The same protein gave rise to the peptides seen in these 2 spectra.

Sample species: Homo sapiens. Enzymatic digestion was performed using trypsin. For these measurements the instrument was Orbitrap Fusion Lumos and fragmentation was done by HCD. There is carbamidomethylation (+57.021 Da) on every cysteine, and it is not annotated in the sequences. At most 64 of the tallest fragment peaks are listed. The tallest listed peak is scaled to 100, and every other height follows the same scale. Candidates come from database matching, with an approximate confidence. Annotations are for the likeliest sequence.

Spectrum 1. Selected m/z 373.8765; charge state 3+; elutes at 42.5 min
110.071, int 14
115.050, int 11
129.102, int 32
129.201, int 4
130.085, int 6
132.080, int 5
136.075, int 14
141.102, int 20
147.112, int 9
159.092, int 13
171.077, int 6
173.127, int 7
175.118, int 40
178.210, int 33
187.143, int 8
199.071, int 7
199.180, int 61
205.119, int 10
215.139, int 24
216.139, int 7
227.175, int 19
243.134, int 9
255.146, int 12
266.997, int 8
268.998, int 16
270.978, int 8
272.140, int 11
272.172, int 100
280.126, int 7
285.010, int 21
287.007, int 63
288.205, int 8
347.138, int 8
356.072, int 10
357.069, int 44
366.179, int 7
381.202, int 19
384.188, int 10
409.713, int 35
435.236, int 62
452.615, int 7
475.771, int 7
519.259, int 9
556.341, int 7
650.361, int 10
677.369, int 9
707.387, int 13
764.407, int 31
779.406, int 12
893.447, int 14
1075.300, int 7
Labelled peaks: 272.17 is y2; 435.24 is y3; 199.18 is a2; 175.12 is y1; 764.41 is y5; 227.18 is b2; 893.45 is y6; 136.08 is immonium Y; 255.15 is y2-17; 677.37 is y4
Matches:
1. LLESK[GG]YPR - 99%

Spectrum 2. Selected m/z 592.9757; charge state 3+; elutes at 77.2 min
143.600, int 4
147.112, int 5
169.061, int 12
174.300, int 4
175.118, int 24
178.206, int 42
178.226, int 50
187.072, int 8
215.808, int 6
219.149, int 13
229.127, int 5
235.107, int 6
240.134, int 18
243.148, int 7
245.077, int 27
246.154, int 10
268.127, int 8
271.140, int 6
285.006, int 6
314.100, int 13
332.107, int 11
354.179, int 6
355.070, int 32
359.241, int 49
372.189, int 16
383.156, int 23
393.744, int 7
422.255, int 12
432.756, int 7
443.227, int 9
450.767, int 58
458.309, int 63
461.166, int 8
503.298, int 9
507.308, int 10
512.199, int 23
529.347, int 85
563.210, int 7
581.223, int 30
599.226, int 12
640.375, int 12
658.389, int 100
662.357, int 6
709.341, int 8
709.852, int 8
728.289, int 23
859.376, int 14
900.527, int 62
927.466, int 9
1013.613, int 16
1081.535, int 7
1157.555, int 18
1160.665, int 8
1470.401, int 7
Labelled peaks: 658.39 is y6; 529.35 is y5; 458.31 is y4; 900.53 is y7; 450.77 is y7(2+); 359.24 is y3; 245.08 is int. DE; 175.12 is y1; 383.16 is b4-18; 512.20 is b5-18; 372.19 is int. K[GG]E; 1013.61 is y8; 859.38 is b8-18; 314.10 is int. DES-18; 640.38 is y6-18; 599.23 is b6-18; 169.06 is b2-18; 332.11 is int. DES; 246.15 is y2; 507.31 is y8(2+); 443.23 is int. K[GG]EA; 503.30 is int. FIK[GG]; 268.13 is b3-18; 187.07 is b2; 235.11 is int. SF; 354.18 is int. K[GG]E-18; 229.13 is y2-17
Matches:
1. EGVDESFIK[GG]EAVLAR - 99%

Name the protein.
HEAT repeat-containing protein 1 (HEATR1, Q9H583).